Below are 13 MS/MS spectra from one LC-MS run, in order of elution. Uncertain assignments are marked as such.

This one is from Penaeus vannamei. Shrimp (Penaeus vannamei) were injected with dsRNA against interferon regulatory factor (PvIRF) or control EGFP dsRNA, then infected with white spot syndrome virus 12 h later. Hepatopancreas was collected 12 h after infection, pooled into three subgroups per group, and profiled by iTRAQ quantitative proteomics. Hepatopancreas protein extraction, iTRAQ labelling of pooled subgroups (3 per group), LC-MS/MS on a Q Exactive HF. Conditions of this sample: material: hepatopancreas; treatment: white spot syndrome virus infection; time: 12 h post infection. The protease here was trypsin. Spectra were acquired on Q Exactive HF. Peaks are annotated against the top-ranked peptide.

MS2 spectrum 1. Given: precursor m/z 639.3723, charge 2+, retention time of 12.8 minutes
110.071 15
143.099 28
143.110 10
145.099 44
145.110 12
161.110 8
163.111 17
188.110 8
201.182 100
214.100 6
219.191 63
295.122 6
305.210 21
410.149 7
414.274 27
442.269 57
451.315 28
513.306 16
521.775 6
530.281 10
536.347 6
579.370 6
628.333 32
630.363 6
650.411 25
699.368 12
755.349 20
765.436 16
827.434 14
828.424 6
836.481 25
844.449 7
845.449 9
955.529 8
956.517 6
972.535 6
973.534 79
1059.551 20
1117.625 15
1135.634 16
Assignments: -
Proposed peptide: no confident match

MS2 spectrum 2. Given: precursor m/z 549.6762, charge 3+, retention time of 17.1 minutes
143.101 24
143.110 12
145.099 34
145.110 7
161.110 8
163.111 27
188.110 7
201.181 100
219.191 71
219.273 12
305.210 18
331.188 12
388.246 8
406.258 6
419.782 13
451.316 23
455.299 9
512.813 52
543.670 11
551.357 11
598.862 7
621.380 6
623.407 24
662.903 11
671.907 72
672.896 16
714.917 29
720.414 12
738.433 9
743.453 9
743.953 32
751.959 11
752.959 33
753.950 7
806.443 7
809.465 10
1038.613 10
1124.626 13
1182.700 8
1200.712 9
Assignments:
- 512.813: b4^2
- 623.407: y3
- 451.316: y1
- 305.210: cleaved tag
- 419.782: b2^2
- 720.414: y4-H2O
- 543.670: precursor-H2O^3
- 809.465: y5
- 455.299: b3^2
- 738.433: y4
- 598.862: b6^2
- 406.258: b1
- 621.380: y6^2
Proposed peptide: [iTRAQ8plex]-TK[iTRAQ8plex]ADATK[iTRAQ8plex], probability 0.85

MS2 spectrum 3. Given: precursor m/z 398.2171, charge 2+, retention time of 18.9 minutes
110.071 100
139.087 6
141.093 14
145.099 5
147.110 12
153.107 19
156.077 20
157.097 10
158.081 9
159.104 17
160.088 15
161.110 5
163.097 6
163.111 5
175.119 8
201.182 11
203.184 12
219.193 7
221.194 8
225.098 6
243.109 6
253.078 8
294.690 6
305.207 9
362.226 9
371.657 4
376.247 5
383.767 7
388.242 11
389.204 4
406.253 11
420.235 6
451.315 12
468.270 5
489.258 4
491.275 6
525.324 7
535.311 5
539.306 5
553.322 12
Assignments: -
Proposed peptide: none found

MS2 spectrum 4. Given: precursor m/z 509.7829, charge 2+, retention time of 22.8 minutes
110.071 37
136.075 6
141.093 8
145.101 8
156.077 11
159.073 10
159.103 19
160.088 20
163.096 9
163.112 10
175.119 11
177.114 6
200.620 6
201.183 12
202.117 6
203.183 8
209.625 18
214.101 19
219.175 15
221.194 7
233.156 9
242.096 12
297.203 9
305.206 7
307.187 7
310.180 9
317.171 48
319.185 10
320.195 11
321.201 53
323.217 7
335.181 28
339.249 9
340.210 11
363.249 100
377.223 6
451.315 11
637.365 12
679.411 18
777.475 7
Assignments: -
Proposed peptide: unassigned

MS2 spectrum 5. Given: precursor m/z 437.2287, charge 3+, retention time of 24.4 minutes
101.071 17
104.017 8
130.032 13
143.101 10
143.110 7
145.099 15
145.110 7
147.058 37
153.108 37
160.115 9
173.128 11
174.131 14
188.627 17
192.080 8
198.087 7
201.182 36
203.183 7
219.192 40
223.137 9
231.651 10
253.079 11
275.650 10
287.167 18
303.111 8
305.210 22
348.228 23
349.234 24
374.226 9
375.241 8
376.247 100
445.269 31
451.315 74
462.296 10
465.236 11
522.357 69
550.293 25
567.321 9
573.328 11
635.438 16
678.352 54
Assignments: -
Proposed peptide: no reliable match

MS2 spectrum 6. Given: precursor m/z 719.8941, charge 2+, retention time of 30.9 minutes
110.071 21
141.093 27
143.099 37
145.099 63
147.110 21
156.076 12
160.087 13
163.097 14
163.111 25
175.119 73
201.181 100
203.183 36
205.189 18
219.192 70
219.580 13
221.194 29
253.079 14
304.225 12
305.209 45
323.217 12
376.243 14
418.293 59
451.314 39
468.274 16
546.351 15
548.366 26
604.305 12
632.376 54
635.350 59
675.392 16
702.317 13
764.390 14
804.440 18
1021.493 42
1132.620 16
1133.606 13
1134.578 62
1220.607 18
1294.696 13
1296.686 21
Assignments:
- 175.119: y1
- 418.293: b1
- 635.350: y5
- 1021.493: y8
- 804.440: b4
- 675.392: b3
- 546.351: b2
- 764.390: y6
Proposed peptide: [iTRAQ8plex]-IQEEPYTVR, probability 0.80

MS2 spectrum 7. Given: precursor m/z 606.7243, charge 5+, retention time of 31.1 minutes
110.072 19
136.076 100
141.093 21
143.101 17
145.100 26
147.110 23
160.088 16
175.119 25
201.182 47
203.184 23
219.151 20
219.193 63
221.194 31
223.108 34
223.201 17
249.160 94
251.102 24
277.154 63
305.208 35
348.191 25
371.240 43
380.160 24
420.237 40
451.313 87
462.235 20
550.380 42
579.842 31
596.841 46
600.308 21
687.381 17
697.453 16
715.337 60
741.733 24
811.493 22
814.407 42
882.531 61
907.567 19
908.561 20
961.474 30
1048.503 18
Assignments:
- 136.076: Imm-Y
- 420.237: b1
- 175.119: y1
- 741.733: y13^3
- 687.381: y12^3
Proposed peptide: [iTRAQ8plex]-DTNTAYNAK[iTRAQ8plex]EDEAYDLK[iTRAQ8plex]R, probability 0.45

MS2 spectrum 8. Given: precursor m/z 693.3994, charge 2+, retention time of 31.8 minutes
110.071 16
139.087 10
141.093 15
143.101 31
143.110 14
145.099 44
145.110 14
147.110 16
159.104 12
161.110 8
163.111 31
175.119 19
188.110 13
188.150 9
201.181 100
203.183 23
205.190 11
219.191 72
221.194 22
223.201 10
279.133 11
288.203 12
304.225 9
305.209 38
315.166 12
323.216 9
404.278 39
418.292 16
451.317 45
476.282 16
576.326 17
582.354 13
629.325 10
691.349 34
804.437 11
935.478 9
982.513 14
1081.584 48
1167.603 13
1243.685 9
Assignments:
- 451.317: y1
- 404.278: b1
- 305.209: cleaved tag
- 691.349: b4
- 576.326: b3
- 982.513: y6
- 582.354: y2
- 804.437: b5
- 935.478: b6
Proposed peptide: [iTRAQ8plex]-VGDDIMK[iTRAQ8plex], probability 0.70

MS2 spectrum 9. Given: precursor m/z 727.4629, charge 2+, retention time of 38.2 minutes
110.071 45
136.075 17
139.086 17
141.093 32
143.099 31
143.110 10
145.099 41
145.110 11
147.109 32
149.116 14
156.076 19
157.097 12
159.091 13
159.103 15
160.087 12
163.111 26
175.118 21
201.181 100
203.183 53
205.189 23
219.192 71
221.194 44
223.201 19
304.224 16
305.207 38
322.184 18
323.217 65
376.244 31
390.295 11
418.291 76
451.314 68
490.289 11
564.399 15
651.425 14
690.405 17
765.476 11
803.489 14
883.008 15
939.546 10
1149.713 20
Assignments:
- 451.314: y1
- 376.244: b1
- 690.405: b4
- 564.399: y2
- 803.489: b5
- 651.425: y3
- 490.289: b2
Proposed peptide: [iTRAQ8plex]-ANSLISIK[iTRAQ8plex], probability 0.85

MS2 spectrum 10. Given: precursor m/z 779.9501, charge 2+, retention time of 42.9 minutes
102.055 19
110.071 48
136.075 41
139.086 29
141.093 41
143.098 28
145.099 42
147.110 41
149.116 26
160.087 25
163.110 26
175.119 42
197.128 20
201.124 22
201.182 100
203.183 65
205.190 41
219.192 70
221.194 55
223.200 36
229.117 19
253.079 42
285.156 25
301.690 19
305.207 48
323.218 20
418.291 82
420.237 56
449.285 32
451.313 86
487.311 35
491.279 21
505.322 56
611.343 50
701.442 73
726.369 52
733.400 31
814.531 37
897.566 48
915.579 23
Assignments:
- 451.313: y1
- 420.237: b1
- 733.400: b4
- 491.279: b2
- 102.055: Imm-E
Proposed peptide: [iTRAQ8plex]-DALEVFEK[iTRAQ8plex], probability 0.45

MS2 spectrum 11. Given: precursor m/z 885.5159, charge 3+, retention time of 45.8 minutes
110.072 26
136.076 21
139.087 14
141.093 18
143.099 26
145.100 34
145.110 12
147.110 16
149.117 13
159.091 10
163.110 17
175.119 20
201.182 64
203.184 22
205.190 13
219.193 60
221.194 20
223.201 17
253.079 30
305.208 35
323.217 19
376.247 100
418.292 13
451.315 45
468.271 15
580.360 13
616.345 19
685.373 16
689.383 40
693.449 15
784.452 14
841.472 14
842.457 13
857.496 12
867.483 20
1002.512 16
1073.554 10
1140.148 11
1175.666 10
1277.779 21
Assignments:
- 376.247: b1
- 451.315: y1
- 689.383: b7^2
- 1277.779: y8
- 1002.512: int(PENNK[iTRAQ8plex]D)
- 693.449: y3
- 580.360: y2
- 1140.148: y14^2
Proposed peptide: [iTRAQ8plex]-APENNK[iTRAQ8plex]DPIFQVLEK[iTRAQ8plex], probability 0.85

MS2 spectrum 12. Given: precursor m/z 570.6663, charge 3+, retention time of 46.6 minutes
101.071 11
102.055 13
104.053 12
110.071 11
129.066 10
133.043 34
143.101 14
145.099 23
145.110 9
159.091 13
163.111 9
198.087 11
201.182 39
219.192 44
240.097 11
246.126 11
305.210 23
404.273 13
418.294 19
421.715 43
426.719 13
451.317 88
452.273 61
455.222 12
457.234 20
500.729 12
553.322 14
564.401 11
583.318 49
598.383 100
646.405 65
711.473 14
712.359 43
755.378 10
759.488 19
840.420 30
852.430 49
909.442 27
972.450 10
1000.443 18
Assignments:
- 646.405: b3
- 852.430: y7
- 305.210: cleaved tag
- 759.488: b4
- 418.294: b1
- 553.322: y4
- 426.719: y7^2
- 110.071: Imm-H
- 101.071: Imm-Q
- 755.378: y6
Proposed peptide: [iTRAQ8plex]-ILDIVPSDIHQR, probability 0.85

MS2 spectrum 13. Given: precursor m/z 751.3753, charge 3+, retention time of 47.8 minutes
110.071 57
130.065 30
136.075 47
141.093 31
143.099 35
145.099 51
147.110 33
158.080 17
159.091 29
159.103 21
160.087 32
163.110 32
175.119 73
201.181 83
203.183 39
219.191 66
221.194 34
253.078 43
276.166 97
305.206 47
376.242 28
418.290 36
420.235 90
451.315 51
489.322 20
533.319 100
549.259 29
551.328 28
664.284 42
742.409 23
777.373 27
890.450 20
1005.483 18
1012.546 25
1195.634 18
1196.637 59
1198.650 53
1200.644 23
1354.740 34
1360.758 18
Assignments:
- 533.319: b2
- 276.166: y2
- 420.235: b1
- 175.119: y1
- 664.284: y6
- 549.259: y5
- 159.091: Imm-W
- 777.373: y7
- 890.450: y8
- 1005.483: y9
Proposed peptide: [iTRAQ8plex]-DIPWSENTDLLDSADTR, probability 0.98